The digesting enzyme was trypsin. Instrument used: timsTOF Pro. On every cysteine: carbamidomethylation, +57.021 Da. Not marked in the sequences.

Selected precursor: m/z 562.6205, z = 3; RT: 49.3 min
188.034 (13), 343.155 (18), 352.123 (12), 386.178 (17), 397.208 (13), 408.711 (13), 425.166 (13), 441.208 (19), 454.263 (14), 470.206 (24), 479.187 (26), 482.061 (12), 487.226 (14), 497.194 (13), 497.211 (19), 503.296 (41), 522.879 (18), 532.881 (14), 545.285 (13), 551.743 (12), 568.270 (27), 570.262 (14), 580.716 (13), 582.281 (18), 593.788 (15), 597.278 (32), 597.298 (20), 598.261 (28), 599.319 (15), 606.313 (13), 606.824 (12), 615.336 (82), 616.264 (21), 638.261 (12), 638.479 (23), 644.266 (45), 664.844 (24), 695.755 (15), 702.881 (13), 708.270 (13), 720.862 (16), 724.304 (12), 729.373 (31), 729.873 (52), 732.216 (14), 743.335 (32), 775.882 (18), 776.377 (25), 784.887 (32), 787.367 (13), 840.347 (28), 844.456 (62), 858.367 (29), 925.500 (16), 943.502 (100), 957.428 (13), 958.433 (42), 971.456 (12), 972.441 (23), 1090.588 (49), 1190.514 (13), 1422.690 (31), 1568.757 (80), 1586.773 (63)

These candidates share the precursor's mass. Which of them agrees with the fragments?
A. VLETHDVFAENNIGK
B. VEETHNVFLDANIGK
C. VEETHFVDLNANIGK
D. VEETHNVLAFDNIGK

Answer: C

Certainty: 99%
Fragment matches: 844.456 y8; 943.502 y9 +V; 1090.588 y10 +F; 664.844 y12++ +TH; 729.373 y13++ +E; 1586.773 y14 +E; 743.335 b6; 957.428 b8 +VD; 599.319 y6-NH3; 925.500 y9-H2O; 720.862 y13-NH3++; 1568.757 y14-H2O; 784.887 y14-H2O++; 470.206 b8-H2O++; 386.178 internal THF; 729.873 y13++ isotope